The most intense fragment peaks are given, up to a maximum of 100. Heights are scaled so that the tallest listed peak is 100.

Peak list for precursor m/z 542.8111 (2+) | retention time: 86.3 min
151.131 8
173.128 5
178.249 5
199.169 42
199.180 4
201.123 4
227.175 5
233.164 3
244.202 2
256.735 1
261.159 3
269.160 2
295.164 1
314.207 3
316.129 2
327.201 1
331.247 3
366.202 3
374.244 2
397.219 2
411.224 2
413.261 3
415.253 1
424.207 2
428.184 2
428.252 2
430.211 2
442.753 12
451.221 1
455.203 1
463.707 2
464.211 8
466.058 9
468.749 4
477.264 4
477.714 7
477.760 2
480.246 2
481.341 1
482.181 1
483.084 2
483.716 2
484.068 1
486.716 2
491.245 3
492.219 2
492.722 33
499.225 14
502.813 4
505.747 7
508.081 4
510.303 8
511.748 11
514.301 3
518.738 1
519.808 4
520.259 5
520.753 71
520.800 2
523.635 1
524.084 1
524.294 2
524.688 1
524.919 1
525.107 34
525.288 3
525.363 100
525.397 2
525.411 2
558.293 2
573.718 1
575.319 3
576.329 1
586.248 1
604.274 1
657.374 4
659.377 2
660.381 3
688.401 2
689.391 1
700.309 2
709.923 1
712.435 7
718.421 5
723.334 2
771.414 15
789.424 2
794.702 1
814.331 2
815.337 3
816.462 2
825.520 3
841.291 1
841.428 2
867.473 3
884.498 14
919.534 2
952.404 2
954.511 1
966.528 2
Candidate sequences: {"SLLNFLQHL": "99%"}
Mods: none
Elemental formula: C51H81N13O13
Mass error: -0.0 ppm
Bonds covered: 7 of 8
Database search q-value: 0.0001
Taxon: Homo sapiens
Order not fixed by the main ion series: S1-L2
Peak labels:
- 771.41: y6
- 884.50: y7
- 442.75: y7^2
- 510.30: y4
- 173.13: a2
- 468.75: b8-NH3^2
- 657.37: y5
- 201.12: b2
- 477.26: b8^2
- 867.47: y7-NH3
- 575.32: b5
- 314.21: b3
- 269.16: y2
- 397.22: y3
- 428.25: b4
- 816.46: b7
- 688.40: b6
- 558.29: b5-NH3
- 411.22: b4-NH3

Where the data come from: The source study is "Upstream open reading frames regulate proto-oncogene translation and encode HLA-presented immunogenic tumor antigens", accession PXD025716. Sampled organism(s): Homo sapiens. Experimental condition: material: CD34-enriched hematopoietic progenitor cells from mobilized blood; clinical group: benign (no hematological malignancy); extract: HLA class I peptides (W6/32 immunoaffinity); method: nano-LC-MS/MS, Orbitrap Fusion Lumos, CID, positive. The analysis was done without digesting the sample with a protease. Frag. method: CID.